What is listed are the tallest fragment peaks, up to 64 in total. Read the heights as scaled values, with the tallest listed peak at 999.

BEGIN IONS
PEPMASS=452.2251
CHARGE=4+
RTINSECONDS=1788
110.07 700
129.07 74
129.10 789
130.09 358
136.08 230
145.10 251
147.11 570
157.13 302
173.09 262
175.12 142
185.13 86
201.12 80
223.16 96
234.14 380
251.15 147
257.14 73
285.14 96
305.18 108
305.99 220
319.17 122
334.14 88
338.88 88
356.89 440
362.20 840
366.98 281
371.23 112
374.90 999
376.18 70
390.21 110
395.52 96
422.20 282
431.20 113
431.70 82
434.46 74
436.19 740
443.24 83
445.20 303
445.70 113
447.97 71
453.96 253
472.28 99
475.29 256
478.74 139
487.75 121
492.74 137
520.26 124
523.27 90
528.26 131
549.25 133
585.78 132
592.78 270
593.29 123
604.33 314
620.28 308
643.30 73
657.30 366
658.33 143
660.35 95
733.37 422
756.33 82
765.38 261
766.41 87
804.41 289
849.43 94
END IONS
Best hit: EKDAHGNHLAEELGASK [99%]
PTMs: none; Mass error: +0.5 ppm; Intensity explained: 56%; Neutral mass: 1804.871 Da
Ions assigned: 147.11 (y1), 234.14 (y2), 305.18 (y3), 362.20 (y4), 475.29 (y5), 604.33 (y6), 733.37 (y7), 804.41 (y8), 445.20 (b8++), 129.10 (y1-H2O), 130.09 (y1-NH3), 173.09 (y4-NH3++), 620.28 (b6-H2O), 436.19 (b8-H2O++), 492.74 (b9-H2O++), 528.26 (b10-H2O++), 592.78 (b11-H2O++), 657.30 (b12-H2O++), 129.07 (int GA), 157.13 (int LA-CO), 185.13 (int LA), 223.16 (int HL-CO), 251.15 (int HL), 110.07 (immonium H)

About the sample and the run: The sample was taken from Homo sapiens. The peptides come from proteins digested with trypsin. Fragmentation mode: HCD.